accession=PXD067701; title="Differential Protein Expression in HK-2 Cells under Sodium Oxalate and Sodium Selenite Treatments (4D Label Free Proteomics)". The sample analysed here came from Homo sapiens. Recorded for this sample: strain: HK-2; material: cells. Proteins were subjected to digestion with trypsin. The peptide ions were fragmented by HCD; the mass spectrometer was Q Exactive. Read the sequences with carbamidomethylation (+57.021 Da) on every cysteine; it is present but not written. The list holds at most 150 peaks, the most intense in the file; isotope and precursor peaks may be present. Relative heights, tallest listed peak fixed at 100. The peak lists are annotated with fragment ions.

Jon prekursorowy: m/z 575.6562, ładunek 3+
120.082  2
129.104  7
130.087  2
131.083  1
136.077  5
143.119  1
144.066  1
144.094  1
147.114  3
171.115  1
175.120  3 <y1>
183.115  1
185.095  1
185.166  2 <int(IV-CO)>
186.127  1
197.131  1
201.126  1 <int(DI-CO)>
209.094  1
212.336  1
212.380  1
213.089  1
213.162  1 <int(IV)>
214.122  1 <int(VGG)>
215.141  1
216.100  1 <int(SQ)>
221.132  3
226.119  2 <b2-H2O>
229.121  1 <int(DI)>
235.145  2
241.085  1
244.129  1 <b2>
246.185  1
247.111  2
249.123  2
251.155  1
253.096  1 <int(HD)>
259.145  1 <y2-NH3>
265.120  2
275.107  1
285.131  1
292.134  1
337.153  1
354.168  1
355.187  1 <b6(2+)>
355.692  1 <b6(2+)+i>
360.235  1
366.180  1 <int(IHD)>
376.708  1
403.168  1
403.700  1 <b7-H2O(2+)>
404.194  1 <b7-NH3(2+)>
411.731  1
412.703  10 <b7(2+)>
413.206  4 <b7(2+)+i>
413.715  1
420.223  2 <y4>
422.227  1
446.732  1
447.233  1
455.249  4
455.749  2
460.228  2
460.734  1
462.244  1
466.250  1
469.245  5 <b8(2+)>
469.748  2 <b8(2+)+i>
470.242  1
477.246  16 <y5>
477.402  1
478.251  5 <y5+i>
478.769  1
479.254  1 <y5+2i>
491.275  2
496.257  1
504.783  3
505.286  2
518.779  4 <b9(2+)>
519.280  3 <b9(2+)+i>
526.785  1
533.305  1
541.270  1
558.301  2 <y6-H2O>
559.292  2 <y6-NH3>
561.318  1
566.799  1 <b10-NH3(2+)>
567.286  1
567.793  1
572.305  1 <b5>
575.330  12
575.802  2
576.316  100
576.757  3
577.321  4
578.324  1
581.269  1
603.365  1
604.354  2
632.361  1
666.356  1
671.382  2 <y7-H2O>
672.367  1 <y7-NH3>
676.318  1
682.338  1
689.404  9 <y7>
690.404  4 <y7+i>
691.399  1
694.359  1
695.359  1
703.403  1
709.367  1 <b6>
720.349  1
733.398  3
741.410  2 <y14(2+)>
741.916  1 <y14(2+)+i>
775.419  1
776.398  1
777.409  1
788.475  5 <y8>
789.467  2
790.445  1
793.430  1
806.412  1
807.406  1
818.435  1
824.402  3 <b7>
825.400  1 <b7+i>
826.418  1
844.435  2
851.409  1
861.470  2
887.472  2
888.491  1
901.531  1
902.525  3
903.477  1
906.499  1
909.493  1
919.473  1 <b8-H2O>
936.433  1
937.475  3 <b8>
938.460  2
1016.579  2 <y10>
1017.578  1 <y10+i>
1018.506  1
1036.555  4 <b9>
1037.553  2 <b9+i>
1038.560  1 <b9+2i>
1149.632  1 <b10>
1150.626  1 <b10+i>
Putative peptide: DKSQIHDIVLVGGSTR
Confidence: 0.98
Calculated monoisotopic mass: 1723.9217 Da; Bond coverage: 10 of 15; Source protein: Heat shock cognate 71 kDa protein (HSPA8, P11142); Taxon: Homo sapiens; Measured neutral mass: 1723.947 Da; Residues whose order the peaks leave open: D1-K2, S3-I5, G13-T15